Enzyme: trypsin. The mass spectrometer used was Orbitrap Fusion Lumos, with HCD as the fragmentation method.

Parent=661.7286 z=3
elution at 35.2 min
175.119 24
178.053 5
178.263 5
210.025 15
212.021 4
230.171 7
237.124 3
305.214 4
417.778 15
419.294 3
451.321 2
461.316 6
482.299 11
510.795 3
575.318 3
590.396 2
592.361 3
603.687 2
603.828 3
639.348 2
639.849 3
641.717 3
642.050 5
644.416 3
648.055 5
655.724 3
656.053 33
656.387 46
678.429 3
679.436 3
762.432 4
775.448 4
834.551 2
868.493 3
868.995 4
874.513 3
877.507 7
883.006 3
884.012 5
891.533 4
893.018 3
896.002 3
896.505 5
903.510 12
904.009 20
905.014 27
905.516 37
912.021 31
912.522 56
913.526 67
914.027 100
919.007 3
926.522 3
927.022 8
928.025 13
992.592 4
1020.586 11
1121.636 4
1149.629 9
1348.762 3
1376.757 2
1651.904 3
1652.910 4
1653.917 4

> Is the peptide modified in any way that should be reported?
Yes. To report: a TMTpro tag on the N-terminus and a TMTpro tag on K11.

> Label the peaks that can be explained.
y(1)	175.119
y(5)	834.551
y(5)(2+)	417.778
y(6)(2+)	482.299
b(1)	461.316
b(2)	592.361
b(5)	891.533
b(6)	1020.586
b(6)(2+)	510.795
b(7)	1149.629
b(7)(2+)	575.318
b(8)(2+)	603.828
b(9)(2+)	639.348
b(10)	1376.757
y(2)-NH3	590.396
b(4)-NH3	775.448
b(5)-NH3	874.513
a(6)	992.592
a(7)	1121.636
a(10)	1348.762
precursor-H2O(3+)	655.724
precursor-NH3(3+)	656.053
whole tag	305.214
b(9)(2+) iso1	639.849
precursor-NH3(3+) iso1	656.387

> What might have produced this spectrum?
[TMTpro]-RMSLVEEGAVK[TMTpro]R
Assignment confidence: almost certain, 99%

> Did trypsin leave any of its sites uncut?
Yes, 2: after R1 and K11.

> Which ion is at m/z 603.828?
m/z 603.828: b(8)(2+), the first 8 residues (RMSLVEEG), charge 2+.